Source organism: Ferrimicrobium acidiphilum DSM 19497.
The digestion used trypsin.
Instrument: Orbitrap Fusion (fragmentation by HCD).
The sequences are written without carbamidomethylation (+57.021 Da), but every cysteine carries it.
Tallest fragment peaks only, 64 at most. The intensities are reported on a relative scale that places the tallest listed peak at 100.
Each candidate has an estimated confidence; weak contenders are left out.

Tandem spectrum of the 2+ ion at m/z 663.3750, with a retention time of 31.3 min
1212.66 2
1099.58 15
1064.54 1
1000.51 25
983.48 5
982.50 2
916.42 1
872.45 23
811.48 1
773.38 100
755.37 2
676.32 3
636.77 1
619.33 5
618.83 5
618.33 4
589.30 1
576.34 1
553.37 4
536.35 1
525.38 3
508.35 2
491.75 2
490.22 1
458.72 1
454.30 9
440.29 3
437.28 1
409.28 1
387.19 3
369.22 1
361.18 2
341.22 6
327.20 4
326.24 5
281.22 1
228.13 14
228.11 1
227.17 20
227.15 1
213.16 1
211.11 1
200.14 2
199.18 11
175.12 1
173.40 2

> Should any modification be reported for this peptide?
The answer is no.

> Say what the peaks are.
175.12 -> y1 +R; 361.18 -> y3 +GE; 490.22 -> y4 +E; 589.30 -> y5 +V; 676.32 -> y6 +S; 773.38 -> y7 +P; 387.19 -> y7 2+; 872.45 -> y8 +V; 1000.51 -> y9 +Q; 1099.58 -> y10 +V; 1212.66 -> y11 +L; 227.17 -> b2 +LL; 326.24 -> b3 +V; 454.30 -> b4 +Q; 553.37 -> b5 +V; 755.37 -> y7-H2O; 982.50 -> y9-H2O; 983.48 -> y9-NH3; 491.75 -> y9-H2O 2+; 437.28 -> b4-NH3; 536.35 -> b5-NH3; 199.18 -> a2; 525.38 -> a5; 200.14 -> internal VQ-CO; 213.16 -> internal LV; 228.13 -> internal VQ; 327.20 -> internal VQV; 341.22 -> internal LVQ; 440.29 -> internal LVQV

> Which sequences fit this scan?
  LLVQVPSVEGER, probability 99%

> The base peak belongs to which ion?
m/z 773.38: y7, the last 7 residues (PSVEGER), charge 1+.

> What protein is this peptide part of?
10 kDa chaperonin (groS2, A0A0D8FSL7), residues 18 to 29.

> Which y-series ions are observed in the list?
y1, y3, y4, y5, y6, y7, y8, y9, y10 and y11.